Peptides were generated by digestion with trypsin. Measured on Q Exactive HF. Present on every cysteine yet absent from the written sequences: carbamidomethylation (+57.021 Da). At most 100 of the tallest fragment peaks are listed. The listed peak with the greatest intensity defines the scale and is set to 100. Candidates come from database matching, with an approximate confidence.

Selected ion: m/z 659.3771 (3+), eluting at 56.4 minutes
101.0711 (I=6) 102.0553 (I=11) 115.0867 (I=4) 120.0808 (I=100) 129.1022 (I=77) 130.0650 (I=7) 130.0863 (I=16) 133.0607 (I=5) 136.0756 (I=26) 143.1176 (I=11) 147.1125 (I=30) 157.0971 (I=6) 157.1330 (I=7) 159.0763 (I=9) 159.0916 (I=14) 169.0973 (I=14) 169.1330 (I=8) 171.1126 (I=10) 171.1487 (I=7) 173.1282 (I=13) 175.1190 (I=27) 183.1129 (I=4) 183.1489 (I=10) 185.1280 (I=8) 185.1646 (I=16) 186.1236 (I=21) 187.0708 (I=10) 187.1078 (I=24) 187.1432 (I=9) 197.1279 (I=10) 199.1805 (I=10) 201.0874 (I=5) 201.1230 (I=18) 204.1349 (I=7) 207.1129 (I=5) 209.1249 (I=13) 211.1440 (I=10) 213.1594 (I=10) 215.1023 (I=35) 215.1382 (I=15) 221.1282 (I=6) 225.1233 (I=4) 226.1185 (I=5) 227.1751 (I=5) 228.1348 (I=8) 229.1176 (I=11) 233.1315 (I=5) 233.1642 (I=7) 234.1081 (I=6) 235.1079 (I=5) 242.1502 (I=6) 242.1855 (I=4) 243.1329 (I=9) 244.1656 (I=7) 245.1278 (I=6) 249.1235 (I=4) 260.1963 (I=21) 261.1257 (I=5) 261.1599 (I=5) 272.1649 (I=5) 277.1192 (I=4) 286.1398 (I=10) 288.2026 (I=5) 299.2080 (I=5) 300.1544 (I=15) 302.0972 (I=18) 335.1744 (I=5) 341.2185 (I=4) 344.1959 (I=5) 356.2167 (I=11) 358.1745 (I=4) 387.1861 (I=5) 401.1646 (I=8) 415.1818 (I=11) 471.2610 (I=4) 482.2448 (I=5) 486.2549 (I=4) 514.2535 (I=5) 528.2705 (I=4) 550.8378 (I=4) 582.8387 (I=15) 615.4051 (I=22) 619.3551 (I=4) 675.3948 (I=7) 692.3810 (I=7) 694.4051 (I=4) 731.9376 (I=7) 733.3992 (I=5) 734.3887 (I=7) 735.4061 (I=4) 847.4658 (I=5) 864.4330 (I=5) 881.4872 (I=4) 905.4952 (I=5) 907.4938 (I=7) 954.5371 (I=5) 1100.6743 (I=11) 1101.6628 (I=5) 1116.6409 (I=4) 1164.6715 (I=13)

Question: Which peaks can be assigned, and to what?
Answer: [(147.1125, "y1"), (260.1963, "y2"), (694.4051, "y6"), (954.5371, "y8"), (1164.6715, "y10"), (582.8387, "y10++"), (675.3948, "y12++"), (731.9376, "y13++"), (215.1023, "b2"), (286.1398, "b3"), (401.1646, "b4"), (514.2535, "b5"), (692.3810, "b13++"), (129.1022, "y1-H2O"), (130.0863, "y1-NH3"), (242.1855, "y2-H2O"), (1100.6743, "y10-CH4SO"), (550.8378, "y10-CH4SO++"), (187.1078, "a2"), (486.2549, "a5"), (299.2080, "int IGK"), (300.1544, "int ADL"), (302.0972, "int DAD"), (415.1818, "int DADL"), (471.2610, "int PLM(ox)L"), (136.0756, "immonium Y")]

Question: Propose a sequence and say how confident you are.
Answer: VDADLIGKPLM(ox)LTAYVLK
Probability: 99%
Alternatives: none

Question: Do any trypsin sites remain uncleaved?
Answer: Count: 0.

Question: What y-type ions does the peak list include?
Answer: y1, y2, y6, y8, y10, y12 and y13.

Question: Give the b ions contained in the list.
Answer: b2, b3, b4, b5 and b13.

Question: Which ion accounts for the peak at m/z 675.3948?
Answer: Identity of m/z 675.3948: y12++ - the last 12 residues (GKPLMLTAYVLK), charge 2+.